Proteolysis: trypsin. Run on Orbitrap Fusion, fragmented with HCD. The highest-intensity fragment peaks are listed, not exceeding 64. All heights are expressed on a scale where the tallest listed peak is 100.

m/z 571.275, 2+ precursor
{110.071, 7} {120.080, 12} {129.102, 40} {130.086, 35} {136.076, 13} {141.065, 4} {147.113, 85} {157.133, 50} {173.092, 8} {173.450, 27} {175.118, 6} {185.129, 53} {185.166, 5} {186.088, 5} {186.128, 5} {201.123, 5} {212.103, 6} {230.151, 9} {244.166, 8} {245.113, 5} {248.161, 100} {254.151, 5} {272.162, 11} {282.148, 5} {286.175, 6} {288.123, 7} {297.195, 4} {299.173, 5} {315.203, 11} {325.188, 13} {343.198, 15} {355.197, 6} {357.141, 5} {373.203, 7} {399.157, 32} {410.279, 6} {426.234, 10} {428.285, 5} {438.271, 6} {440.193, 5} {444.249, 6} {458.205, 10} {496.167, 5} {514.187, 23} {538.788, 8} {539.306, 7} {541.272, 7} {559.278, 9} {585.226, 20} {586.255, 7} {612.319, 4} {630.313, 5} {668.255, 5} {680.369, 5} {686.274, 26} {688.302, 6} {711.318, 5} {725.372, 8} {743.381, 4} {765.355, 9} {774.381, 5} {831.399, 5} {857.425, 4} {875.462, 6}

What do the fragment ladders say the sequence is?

Precursor m/z = 571.275, charge = 2+, neutral mass = 1140.535 Da.

y ions read from the C-terminal end; the starting point is water plus a proton (19.018):
y1 147.113: +128.095 = K
y2 248.161: +101.048 = T
y3 399.157: +150.996 = C(+47.98)
y4 514.187: +115.030 = D
y5 585.226: +71.039 = A
y6 686.274: +101.048 = T
Final y -> MH+: 455.27 = a stretch that the mass alone does not identify

b series (read from the N-terminus; start 1.007, a proton):
b2 185.129: +184.122 = maybe A + L/I; order not shown
b3 286.175: +101.046 = T
b4 343.198: +57.023 = G
b ion 743.381: +400.183 = a stretch that the mass alone does not identify
Gap between the last b ion and the whole peptide (MH+, less water): 380.15 = a stretch that the mass alone does not identify

Across the two ladders, b 343.198 to the complement of y 686.274: 113.08 = L/I

Result: <gap 184.122>TGLTADC[Trioxidation]TK, incomplete where a mass is shown. L = Leu or Ile.

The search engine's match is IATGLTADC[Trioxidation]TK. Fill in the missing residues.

184.122: IA, 184.121 by calculation
The peptide's calculated mass is 1140.533 Da.

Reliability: good
Fragment ions: 129.102 [y1-H2O] | 130.086 [y1-NH3] | 147.113 [y1] | 157.133 [a2] | 173.092 [internal AT] | 185.129 [b2] | 230.151 [y2-H2O] | 248.161 [y2] | 254.151 [internal TGL-H2O] | 272.162 [internal TGL] | 286.175 [b3] | 315.203 [a4] | 325.188 [b4-H2O] | 343.198 [b4] | 399.157 [y3] | 438.271 [b5-H2O] | 496.167 [y4-H2O] | 514.187 [y4] | 585.226 [y5] | 668.255 [y6-H2O] | 686.274 [y6] | 725.372 [b8-H2O] | 743.381 [b8]